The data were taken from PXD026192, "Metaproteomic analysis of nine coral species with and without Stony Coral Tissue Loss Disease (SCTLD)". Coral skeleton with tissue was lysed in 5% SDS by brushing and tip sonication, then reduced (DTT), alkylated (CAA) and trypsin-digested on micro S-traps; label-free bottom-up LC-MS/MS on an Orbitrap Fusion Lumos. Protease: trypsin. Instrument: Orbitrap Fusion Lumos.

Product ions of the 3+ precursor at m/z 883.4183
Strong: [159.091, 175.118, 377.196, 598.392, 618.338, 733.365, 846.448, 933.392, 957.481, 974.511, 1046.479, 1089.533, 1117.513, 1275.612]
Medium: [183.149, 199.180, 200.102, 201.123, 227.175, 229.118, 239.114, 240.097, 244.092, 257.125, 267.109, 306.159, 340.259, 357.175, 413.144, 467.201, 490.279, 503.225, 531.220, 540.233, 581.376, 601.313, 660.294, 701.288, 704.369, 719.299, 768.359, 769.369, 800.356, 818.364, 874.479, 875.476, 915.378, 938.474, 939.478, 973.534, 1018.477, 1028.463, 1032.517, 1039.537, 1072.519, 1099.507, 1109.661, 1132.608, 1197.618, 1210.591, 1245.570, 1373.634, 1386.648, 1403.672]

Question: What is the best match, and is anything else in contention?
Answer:
- YTEHSTVDLAQQWDQLDQLAMR: 99%

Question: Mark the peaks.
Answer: 159.09 = imm. W | 175.12 = y1 | 200.10 = internal-AQ | 201.12 = internal-TV | 229.12 = internal-DL | 239.11 = internal-EH-CO | 244.09 = internal-DQ | 257.13 = internal-QQ | 267.11 = internal-EH | 306.16 = y2 | 357.18 = internal-DQL | 377.20 = y3 | 467.20 = b8^2+ | 490.28 = y4 | 503.23 = a4 | 531.22 = b4 | 601.31 = y5-NH3 | 618.34 = y5 | 701.29 = b6-H2O | 719.30 = b6 | 733.37 = y6 | 800.36 = b7-H2O | 818.36 = b7 | 846.45 = y7 | 915.38 = b8-H2O | 933.39 = b8 | 957.48 = y8-NH3 | 974.51 = y8 | 1018.48 = a9 | 1028.46 = b9-H2O | 1046.48 = b9 | 1089.53 = y9 | 1099.51 = b10-H2O | 1117.51 = b10 | 1245.57 = b11 | 1275.61 = y10 | 1373.63 = b12 | 1386.65 = y11-NH3 | 1403.67 = y11